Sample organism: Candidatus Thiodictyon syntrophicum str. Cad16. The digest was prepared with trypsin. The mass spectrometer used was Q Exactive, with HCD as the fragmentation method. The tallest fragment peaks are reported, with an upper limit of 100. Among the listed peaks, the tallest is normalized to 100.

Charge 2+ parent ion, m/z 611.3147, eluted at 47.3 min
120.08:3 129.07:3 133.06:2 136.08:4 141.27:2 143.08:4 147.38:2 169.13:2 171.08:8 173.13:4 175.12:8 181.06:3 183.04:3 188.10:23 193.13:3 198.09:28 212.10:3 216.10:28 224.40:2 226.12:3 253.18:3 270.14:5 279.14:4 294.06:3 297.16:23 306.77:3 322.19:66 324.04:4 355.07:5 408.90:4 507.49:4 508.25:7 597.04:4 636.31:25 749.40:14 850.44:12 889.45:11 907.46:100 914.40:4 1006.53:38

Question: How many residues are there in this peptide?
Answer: 11 residues.

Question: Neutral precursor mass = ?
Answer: Taking the proton mass 1.00728 off the m/z and then multiplying by 2 gives 1220.615 Da.

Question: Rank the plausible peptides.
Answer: NTVGTLQADFR
Confidence: 99%

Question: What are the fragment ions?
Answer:
907.46  y(8)
322.19  y(2)
1006.53  y(9)
198.09  b(2)-H2O
216.10  b(2)
636.31  y(5)
297.16  b(3)-H2O
188.10  a(2)
749.40  y(6)
850.44  y(7)
889.45  y(8)-H2O
175.12  y(1)
508.25  y(4)
120.08  imm F

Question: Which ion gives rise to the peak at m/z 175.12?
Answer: m/z 175.12, ion y(1), the last residue (R), charge 1+.

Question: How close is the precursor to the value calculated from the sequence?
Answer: Calculated m/z: 611.3148; error: -0.1 ppm.

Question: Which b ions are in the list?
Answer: b2.

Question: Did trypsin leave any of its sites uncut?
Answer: Missed sites: 0.